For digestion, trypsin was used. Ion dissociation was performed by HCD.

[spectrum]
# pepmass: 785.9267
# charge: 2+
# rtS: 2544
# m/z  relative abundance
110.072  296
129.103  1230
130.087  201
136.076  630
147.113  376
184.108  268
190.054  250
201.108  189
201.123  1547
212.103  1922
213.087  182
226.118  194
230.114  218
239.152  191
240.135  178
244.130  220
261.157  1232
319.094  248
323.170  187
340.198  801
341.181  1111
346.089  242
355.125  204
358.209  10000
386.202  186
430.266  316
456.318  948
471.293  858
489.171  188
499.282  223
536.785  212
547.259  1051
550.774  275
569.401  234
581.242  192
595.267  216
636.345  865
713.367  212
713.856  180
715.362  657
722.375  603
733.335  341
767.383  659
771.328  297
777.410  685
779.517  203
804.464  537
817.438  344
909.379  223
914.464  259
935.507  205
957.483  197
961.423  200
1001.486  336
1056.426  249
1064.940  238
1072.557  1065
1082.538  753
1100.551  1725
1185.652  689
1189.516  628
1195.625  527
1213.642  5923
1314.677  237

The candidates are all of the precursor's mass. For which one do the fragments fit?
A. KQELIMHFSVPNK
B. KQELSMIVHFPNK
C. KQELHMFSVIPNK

Pick C, KQELHMFSVIPNK. Matched b and y fragment ions: 10 for A, 10 for B and 19 for C.

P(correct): 0.99
Assigned peaks: 147.113 y1 | 261.157 y2 | 358.209 y3 | 471.293 y4 | 804.464 y7 | 935.507 y8 | 1072.557 y9 | 536.785 y9++ | 1185.652 y10 | 1314.677 y11 | 386.202 b3 | 499.282 b4 | 636.345 b5 | 767.383 b6 | 914.464 b7 | 1001.486 b8 | 1100.551 b9 | 550.774 b9++ | 1213.642 b10 | 129.103 y1-H2O | 130.087 y1-NH3 | 244.130 y2-NH3 | 340.198 y3-H2O | 341.181 y3-NH3 | 713.367 y12-NH3++ | 239.152 b2-H2O | 240.135 b2-NH3 | 1082.538 b9-H2O | 1195.625 b10-H2O | 777.410 precursor-NH3++ | 184.108 internal PN-CO | 212.103 internal PN | 110.072 imm. H